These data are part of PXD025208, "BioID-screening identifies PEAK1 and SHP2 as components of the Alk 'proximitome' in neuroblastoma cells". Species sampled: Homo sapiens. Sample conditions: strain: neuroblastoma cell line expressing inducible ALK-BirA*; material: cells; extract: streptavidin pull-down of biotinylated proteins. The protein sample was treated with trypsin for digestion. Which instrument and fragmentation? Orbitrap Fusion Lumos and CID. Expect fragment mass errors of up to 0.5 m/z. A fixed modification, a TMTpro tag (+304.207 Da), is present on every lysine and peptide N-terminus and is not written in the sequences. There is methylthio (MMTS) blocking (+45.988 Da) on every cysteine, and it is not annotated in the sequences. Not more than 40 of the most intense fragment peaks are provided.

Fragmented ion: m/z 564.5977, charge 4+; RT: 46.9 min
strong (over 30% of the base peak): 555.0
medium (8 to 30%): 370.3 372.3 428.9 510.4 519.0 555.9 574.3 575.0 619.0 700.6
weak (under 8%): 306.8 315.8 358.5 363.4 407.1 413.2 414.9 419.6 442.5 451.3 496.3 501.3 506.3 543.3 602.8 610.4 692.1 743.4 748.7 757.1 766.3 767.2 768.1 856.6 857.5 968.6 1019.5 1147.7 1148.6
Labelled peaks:
ion	m/z
y1	451.3
y2^2	442.5
y3^2	506.3
y4^2	555.0
y5^2	619.0
y5^3	413.2
y6^2	700.6
y7^2	757.1
b2	543.3
b3^2	315.8
b4	743.4
b4^2	372.3
b5	856.6
b5^2	428.9
b6	1019.5
b6^2	510.4
b7	1147.7
b7^2	574.3
b6-H2O^2	501.3
b5 M+1	857.5
Interpretation: THSLLYQPQKK [secure, 99%]
Molecular formula: C85[13C]21H174N20[15N]6O26
Bonds covered: 9 of 10
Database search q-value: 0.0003
Source protein: Adhesion G protein-coupled receptor L2 (ADGRL2, O95490)
Measured neutral mass: 2254.362 Da
Order taken from the database: T1-H2